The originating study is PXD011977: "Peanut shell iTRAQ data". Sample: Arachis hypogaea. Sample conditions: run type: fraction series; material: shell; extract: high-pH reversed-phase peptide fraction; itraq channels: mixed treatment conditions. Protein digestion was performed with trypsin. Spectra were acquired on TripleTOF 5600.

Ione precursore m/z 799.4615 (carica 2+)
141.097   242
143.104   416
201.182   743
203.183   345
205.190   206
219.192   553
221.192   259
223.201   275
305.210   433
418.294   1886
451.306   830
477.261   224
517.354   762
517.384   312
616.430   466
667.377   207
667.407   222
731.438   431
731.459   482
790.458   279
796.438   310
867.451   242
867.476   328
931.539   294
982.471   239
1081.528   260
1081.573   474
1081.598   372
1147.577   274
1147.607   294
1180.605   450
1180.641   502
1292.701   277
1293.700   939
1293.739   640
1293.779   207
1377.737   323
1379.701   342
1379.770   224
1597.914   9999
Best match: (itraq8)-LVVDAETDK(itraq8) [0.99]
Elemental formula: C56[13C]14H120N16[15N]2O23; Theoretical neutral mass: 1596.9184 Da; Error: -6.2 ppm; Share of listed intensity explained: 59%; Bonds covered: 7 of 8
Marked peaks:
1597.91: parent+
418.29: b1+
1180.64: y8+
731.46: b4+
1081.57: y7+
616.43: b3+
305.21: cleaved tag
867.48: y5+
796.44: y4+
1147.61: b8+
931.54: b6+
790.46: parent-H2O++